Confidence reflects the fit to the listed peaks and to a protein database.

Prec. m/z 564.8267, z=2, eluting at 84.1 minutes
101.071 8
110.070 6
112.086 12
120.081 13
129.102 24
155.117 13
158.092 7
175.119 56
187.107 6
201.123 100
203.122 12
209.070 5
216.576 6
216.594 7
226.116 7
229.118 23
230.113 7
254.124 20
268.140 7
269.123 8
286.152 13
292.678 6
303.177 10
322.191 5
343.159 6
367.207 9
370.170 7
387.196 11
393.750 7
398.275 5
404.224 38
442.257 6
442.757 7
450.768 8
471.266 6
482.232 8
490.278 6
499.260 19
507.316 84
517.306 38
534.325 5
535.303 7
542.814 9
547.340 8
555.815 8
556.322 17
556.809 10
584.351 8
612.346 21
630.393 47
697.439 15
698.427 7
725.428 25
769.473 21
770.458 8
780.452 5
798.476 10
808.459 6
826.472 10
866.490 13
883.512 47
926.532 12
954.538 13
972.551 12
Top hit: DLNRLITQR
Probability: 99%
Mods: none | Molecular formula: C47H85N17O15 | Theoretical neutral mass: 1127.6411 Da | Mass error: -2.0 ppm | Explained intensity: 71% | Neutral mass: 1127.639 Da | Order not fixed by the main ion series: none
Ion assignments: 101.071 [Q immonium], 112.086 [R-NH3 immonium], 158.092 [y1-NH3], 175.119 [y1], 201.123 [a2], 229.118 [b2], 230.113 [internal TQ], 286.152 [y2-NH3], 303.177 [y2], 343.159 [b3], 387.196 [y3-NH3], 393.750 [y6++], 404.224 [y3], 442.257 [y7-NH3++], 442.757 [y7-NH3++ isotope], 450.768 [y7++], 471.266 [a4], 482.232 [b4-NH3], 499.260 [b4], 507.316 [y8++], 517.306 [y4], 555.815 [parent-H2O++], 556.322 [parent-NH3++], 584.351 [a5], 612.346 [b5], 630.393 [y5], 725.428 [b6], 769.473 [y6-NH3], 798.476 [a7], 808.459 [b7-H2O], 826.472 [b7], 883.512 [y7-NH3], 954.538 [b8]

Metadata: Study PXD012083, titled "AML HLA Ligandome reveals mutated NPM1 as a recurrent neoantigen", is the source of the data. The sample is from Homo sapiens. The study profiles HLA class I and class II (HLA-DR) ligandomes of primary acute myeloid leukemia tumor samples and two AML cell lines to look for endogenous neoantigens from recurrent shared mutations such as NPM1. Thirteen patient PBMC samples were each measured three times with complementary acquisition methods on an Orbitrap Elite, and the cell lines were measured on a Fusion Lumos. Sample conditions: material: peripheral blood mononuclear cells; clinical group: acute myeloid leukemia; extract: HLA-bound peptides (immunoprecipitation). These are peptides measured without any protease digest. Fragmentation technique: HCD.